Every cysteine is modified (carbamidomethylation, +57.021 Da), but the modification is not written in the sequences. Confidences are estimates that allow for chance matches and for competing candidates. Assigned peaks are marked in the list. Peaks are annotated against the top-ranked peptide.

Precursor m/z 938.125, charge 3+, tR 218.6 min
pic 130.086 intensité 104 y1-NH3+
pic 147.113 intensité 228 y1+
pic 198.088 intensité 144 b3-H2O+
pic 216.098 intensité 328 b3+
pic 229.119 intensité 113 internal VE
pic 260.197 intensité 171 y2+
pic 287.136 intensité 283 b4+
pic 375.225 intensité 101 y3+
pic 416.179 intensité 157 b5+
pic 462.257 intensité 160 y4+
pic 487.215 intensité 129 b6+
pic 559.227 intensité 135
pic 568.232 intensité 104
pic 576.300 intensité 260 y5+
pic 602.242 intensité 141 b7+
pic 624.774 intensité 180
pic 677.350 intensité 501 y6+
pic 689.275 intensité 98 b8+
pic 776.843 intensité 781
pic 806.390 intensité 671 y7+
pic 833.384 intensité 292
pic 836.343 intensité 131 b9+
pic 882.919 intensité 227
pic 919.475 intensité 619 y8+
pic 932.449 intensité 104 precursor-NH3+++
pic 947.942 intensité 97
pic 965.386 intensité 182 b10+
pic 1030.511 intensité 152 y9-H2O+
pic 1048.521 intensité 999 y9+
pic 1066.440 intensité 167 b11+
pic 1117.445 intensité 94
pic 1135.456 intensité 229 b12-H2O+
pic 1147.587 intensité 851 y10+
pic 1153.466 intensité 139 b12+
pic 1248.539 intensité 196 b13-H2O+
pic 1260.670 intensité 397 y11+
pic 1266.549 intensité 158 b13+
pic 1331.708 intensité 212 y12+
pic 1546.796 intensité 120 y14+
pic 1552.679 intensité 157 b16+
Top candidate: ASGAEADSFETSISQALVELETNSDLK
Probability: 99%
Mods: none
Molecular formula: C118H190N30O49
Bonds covered: 23 of 26
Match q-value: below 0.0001
Precursor neutral mass: 2811.353 Da
Order not shown by the fragments: A1-G3, S14-Q15

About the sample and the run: The sample originates from Bombyx mori. Sample details: extract: HILIC glycopeptide enrichment, trypsin in-solution digest. The proteins had been digested by trypsin. Fragmentation: HCD; instrument: Q Exactive HF.